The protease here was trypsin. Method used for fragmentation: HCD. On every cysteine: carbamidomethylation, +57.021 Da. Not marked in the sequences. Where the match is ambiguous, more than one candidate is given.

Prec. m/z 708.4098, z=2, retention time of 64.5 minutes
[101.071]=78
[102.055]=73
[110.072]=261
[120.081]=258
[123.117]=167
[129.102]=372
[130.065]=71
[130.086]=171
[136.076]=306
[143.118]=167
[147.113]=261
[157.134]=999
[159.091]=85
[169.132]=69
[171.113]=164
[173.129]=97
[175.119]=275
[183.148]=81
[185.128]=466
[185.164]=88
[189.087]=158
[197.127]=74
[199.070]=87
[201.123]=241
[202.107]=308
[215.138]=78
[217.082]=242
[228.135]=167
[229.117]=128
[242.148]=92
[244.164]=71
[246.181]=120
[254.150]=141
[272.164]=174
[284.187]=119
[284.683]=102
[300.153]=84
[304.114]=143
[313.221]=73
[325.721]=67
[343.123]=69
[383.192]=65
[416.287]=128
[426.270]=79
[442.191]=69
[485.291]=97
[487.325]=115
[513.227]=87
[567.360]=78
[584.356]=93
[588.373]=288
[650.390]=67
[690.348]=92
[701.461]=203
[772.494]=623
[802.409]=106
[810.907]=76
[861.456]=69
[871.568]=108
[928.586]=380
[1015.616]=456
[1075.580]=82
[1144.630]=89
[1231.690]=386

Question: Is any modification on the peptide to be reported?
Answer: None.

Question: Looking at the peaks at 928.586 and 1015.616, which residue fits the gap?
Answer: Spacing 87.030 -> serine (S), residue mass 87.032.

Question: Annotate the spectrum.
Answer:
- 102.055: immonium E
- 129.102: y1-H2O
- 130.086: y1-NH3
- 143.118: int VA-CO
- 147.113: y1
- 157.134: a2
- 171.113: int VA
- 173.129: int IS-CO
- 185.128: b2
- 189.087: int SE-CO
- 197.127: int LT-H2O
- 199.070: int SE-H2O
- 201.123: int IS
- 215.138: int LT
- 217.082: int SE
- 228.135: int GVA
- 242.148: int AGL
- 244.164: a3
- 246.181: y2
- 254.150: b3-H2O
- 272.164: b3
- 304.114: int SES
- 383.192: b4-H2O
- 416.287: y4
- 487.325: y5
- 588.373: y6
- 701.461: y7
- 772.494: y8
- 871.568: y9
- 928.586: y10
- 1015.616: y11
- 1231.690: y13

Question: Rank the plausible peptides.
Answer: {"AISESGVALTAGLVK": "confident"}